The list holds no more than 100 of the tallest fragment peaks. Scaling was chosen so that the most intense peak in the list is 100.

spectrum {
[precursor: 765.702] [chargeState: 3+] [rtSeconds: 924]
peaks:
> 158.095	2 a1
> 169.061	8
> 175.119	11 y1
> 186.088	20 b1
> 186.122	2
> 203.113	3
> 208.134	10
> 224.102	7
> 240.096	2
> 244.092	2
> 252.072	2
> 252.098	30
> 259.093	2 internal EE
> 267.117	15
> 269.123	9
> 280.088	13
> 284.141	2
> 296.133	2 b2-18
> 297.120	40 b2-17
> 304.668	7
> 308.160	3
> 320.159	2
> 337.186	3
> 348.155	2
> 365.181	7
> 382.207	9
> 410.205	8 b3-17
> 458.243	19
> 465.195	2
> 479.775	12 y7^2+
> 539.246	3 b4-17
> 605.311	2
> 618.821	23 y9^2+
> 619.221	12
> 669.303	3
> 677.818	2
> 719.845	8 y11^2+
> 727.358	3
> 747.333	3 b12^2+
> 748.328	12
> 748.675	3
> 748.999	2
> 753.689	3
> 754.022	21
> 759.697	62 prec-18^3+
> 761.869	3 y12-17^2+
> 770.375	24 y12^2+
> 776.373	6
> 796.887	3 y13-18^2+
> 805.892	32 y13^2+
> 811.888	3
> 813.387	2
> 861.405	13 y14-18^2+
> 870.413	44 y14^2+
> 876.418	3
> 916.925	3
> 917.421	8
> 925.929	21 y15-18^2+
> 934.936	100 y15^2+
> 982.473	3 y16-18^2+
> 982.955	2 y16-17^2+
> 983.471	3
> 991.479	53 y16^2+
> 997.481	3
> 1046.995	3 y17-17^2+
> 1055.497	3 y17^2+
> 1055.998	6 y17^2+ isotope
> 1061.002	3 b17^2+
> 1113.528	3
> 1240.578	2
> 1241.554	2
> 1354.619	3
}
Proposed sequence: (+57.02)-QQIEEATSDYDREKLQER (30%); other (70%)
Observed mass: 2294.084 Da

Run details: The digesting enzyme was trypsin. The spectra come from Q Exactive, and fragmentation was by HCD.